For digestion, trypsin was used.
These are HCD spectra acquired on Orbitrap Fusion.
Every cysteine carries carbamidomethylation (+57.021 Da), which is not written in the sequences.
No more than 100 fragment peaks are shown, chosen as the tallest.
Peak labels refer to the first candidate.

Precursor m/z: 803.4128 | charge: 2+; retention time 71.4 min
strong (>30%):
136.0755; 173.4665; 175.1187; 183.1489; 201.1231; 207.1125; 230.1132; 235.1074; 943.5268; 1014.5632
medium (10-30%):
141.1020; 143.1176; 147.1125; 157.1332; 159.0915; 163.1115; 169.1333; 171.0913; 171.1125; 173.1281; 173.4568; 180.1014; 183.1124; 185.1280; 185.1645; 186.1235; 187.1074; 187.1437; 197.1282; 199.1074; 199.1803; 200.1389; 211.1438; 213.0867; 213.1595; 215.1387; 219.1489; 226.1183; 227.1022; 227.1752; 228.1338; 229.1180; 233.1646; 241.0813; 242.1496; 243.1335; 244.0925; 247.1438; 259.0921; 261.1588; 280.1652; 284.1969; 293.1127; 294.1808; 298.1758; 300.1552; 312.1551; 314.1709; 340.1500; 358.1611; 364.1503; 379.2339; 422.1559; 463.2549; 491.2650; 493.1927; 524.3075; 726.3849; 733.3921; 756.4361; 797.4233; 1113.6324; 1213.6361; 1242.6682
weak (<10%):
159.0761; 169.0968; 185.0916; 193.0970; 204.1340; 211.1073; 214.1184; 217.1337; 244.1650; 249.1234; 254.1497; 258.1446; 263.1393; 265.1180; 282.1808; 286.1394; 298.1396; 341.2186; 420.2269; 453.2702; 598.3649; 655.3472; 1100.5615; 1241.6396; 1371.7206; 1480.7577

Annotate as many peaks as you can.
147.11 (y1 +K), 420.23 (y4 +MAA), 491.27 (y5 +A), 733.39 (y7 +LE), 943.53 (y9 +PI), 1014.56 (y10 +A), 1113.63 (y11 +V), 1242.67 (y12 +E), 1371.72 (y13 +E), 235.11 (b2 +AY), 364.15 (b3 +E), 493.19 (b4 +E), 200.14 (y2-H2O), 201.12 (y2-NH3), 207.11 (a2), 282.18 (API internal), 300.16 (EVA internal), 314.17 (LEA internal), 340.15 (EEV-H2O internal), 358.16 (EEV internal), 422.16 (YEE internal), 453.27 (PILE internal), 524.31 (PILEA internal), 655.35 (PILEAM internal), 136.08 (imm Y)

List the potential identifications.
AYEEVAPILEAMAAK
ID confidence: secure

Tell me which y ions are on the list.
y1, y4, y5, y7, y9, y10, y11, y12 and y13.

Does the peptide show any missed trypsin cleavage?
None present.

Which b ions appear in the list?
b2, b3 and b4.